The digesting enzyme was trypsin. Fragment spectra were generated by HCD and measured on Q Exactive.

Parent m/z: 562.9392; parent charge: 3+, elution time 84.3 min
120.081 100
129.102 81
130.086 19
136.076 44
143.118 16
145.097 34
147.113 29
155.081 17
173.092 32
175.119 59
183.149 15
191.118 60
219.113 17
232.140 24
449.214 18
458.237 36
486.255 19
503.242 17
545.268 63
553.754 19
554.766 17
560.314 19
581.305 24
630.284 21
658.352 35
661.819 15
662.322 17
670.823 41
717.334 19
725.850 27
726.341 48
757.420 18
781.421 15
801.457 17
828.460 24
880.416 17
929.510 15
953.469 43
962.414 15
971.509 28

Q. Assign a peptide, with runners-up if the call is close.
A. AFQGGC[+57.0215]HTAVISPEGR
Reliability: firm

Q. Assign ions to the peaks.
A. 120.081 = imm. F; 145.097 = int TA-CO; 155.081 = int TA-H2O; 173.092 = int TA; 175.119 = y1; 191.118 = a2; 219.113 = b2; 232.140 = y2; 458.237 = y4; 545.268 = y5; 658.352 = y6; 661.819 = y13-H2O^2; 662.322 = y13-H2O^2 isotope; 670.823 = y13^2; 725.850 = y14-H2O^2; 726.341 = y14-NH3^2; 757.420 = y7; 828.460 = y8; 929.510 = y9

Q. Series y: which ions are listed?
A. y1, y2, y4, y5, y6, y7, y8, y9 and y13.

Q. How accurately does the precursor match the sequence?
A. Error in ppm: +0.8 (calculated m/z 562.9387).

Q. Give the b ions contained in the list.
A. b2.